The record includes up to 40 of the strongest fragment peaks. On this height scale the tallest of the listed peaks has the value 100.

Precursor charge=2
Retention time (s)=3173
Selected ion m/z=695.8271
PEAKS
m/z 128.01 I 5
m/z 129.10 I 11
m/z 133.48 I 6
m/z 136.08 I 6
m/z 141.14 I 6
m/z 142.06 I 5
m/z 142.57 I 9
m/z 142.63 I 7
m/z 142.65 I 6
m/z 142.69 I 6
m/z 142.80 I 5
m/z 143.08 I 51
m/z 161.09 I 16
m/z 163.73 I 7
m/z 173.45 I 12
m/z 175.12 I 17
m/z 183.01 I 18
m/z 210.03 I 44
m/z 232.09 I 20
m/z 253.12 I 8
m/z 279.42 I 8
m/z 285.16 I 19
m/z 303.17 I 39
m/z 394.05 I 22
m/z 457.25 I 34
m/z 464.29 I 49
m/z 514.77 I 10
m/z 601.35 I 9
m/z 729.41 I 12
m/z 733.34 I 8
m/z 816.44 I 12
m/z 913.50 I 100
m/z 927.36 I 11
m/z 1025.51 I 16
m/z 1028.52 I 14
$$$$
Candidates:
#1 SGSMDPSGAHPSVR[Label:13C(6)] (99%)
Molecular formula: C49[13C]6H89N19O21S
Precursor mass error: -0.4 ppm
Bond coverage: 7 of 13
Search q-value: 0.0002
Protein match: KH domain-containing, RNA-binding, signal transduction-associated protein 1 (KHDRBS1, Q07666)
Location: 18-31
Order not shown by the fragments: S1-S3, G8-A9, P11-R14
What each peak is: 913.50 -> y9 | 464.29 -> y4 | 457.25 -> y9^2 | 232.09 -> b3 | 1028.52 -> y10 | 729.41 -> y7 | 816.44 -> y8 | 927.36 -> b10 | 514.77 -> y10^2 | 601.35 -> y5

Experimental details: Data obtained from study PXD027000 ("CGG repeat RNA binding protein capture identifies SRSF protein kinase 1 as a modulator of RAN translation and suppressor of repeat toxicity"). Sample source (organism): Homo sapiens. Digestion enzyme: trypsin. Spectra were acquired by HCD fragmentation; the instrument was Orbitrap Fusion.